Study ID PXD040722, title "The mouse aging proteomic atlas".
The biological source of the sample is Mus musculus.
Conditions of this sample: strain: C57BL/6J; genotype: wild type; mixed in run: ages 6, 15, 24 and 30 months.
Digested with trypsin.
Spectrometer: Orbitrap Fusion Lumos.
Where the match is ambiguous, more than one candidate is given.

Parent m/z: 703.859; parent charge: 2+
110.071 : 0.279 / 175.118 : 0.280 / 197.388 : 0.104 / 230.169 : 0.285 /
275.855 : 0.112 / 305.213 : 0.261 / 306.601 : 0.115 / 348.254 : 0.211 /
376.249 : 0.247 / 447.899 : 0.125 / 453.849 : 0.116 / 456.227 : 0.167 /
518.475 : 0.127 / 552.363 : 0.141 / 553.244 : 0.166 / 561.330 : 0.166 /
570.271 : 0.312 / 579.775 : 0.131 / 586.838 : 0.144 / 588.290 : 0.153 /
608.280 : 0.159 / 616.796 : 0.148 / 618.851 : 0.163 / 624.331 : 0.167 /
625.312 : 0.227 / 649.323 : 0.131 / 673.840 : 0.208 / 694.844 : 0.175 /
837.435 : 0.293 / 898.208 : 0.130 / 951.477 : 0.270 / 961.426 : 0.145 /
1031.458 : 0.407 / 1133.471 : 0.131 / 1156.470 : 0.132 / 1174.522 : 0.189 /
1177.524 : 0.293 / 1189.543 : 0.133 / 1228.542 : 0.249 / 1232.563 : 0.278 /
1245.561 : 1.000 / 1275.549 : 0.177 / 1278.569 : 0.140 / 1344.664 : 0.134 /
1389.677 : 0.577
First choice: [TMTpro]-AANFENHSGR
Confidence in the match: 98%
PTMs: a TMTpro tag on the N-terminus | Molecular formula: C53[13C]7H92N18[15N]2O19 | Bonds covered: 6 of 9 | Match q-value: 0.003 | Protein match: Vinculin (Vcl, Q64727) | Position in protein: 630-639 | Order taken from the database: A2-N3, F4-E5, H7-S8
Labelled peaks: 175.12: y1 | 456.23: y4 | 570.27: y5 | 1031.46: y9 | 376.25: b1 | 561.33: b3 | 837.44: b5 | 951.48: b6 | 588.29: b8^2+ | 616.80: b9^2+ | 553.24: y5-NH3 | 579.78: b8-NH3^2+ | 608.28: b9-NH3^2+ | 348.25: a1 | 694.84: prec-H2O^2+ | 110.07: immonium H | 305.21: intact tag